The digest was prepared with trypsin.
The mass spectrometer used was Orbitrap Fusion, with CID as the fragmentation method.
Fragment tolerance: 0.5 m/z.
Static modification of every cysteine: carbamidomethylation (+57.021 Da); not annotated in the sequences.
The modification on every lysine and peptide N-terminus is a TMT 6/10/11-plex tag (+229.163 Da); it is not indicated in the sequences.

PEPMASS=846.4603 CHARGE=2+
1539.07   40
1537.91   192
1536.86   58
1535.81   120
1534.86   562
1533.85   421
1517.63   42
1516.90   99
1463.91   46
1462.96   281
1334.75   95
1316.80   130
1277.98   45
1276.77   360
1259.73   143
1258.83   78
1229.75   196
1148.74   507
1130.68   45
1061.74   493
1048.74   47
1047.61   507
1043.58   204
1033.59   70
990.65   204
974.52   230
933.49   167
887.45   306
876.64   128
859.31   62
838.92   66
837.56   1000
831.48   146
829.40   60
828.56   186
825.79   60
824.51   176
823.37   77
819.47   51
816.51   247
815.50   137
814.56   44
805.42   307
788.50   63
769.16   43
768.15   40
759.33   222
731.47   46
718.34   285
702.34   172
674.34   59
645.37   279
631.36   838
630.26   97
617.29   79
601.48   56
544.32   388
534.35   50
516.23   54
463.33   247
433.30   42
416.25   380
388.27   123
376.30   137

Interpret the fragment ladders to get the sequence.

The precursor's neutral mass is 1690.906 Da, given m/z 846.4603 and charge 2+.

In the y series, reading runs from the C-terminus and begins at water plus a proton (19.018):
y1 376.30: +357.28 = K(+229.16)
y2 463.33: +87.03 = S
y3 534.35: +71.02 = A
y4 631.36: +97.01 = P
y5 718.34: +86.98 = S
y6 805.42: +87.08 = S
y7 876.64: +71.22 = A
y8 933.49: +56.85 = G
y9 990.65: +57.16 = G
y10 1047.61: +56.96 = G
y11 1148.74: +101.13 = T
y12 1276.77: +128.03 = Q
Delta mass, final y ion to intact peptide (MH+): 415.14 = W with the terminal +229.16

b series, read from the N-terminus, starting from a proton (1.007):
b1 416.25: +415.24 = W with the terminal +229.16
b2 544.32: +128.07 = Q
b3 645.37: +101.05 = T
b4 702.34: +56.97 = G
b5 759.33: +56.99 = G
b6 816.51: +57.18 = G
b7 887.45: +70.94 = A
b8 974.52: +87.07 = S
b9 1061.74: +87.22 = S
b11 1229.75: +168.01 = a gap that could be A + P
b12 1316.80: +87.05 = S
The whole peptide (MH+ - H2O) lies 357.10 above the last b ion, matching K(+229.16)

The assignment is WQTGGGASSPASK, and calculation gives its mass as 1690.904 Da.

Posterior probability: 0.99
What each peak is:
ion	m/z
y1 +K	376.30
y2 +S	463.33
y3 +A	534.35
y4 +P	631.36
y5 +S	718.34
y6 +S	805.42
y7 +A	876.64
y8 +G	933.49
y9 +G	990.65
y10 +G	1047.61
y11 +T	1148.74
y12 +Q	1276.77
b1 +W	416.25
b2 +Q	544.32
b3 +T	645.37
b4 +G	702.34
b5 +G	759.33
b6 +G	816.51
b7 +A	887.45
b8 +S	974.52
b9 +S	1061.74
b11 +PA	1229.75
b12 +S	1316.80
y12-H2O	1258.83
y12-NH3	1259.73
b9-H2O	1043.58
a1	388.27
a3	617.29
a4	674.34
a5	731.47
a9	1033.59
precursor-H2O 2+	837.56
y10 iso1	1048.74